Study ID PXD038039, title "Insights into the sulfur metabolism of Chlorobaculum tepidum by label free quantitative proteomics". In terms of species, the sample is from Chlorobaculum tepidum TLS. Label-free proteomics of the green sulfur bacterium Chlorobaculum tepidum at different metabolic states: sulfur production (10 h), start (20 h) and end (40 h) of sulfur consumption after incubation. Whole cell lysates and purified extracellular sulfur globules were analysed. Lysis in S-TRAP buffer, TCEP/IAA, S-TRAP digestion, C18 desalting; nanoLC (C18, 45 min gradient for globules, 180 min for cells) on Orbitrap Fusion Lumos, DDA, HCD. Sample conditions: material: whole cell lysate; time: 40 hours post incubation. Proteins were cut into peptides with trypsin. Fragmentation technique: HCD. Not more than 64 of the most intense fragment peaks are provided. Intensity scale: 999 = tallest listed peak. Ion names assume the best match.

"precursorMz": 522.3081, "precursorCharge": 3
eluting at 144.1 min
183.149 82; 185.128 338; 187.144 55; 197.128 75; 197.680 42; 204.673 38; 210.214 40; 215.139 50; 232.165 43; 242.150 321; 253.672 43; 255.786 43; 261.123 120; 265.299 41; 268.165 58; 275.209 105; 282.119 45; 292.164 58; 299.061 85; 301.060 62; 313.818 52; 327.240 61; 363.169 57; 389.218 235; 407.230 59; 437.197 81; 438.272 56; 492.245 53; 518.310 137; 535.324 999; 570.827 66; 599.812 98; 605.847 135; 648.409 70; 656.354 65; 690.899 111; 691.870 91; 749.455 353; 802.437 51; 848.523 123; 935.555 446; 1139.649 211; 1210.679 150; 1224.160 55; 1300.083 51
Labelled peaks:
y2 +KK 275.209
y3 +Y 438.272
y4 +P 535.324
y4 2+ 268.165
y5 +I 648.409
y6 +T 749.455
y7 +V 848.523
y8 +S 935.555
y10 +GF 1139.649
y11 +A 1210.679
y11 2+ 605.847
y13 2+ +GI 690.899
b2 +AL 185.128
b3 +G 242.150
internal TI-CO 187.144
internal TI-H2O 197.128
internal TI 215.139
internal PY 261.123
internal YK 292.164
internal AGFS 363.169
internal PYK 389.218
Top candidate: ALGIAGFSVTIPYKK, very high
Calculated mass: 1563.9025 Da
Mass error: +0.0 ppm
Matched intensity: 74%
Protein: Shikimate dehydrogenase (NADP(+)) (aroE, Q8KBH8)
Organism: Chlorobaculum tepidum
Measured neutral mass: 1563.902 Da
Stretches of unproven order: A1-L2, G6-F7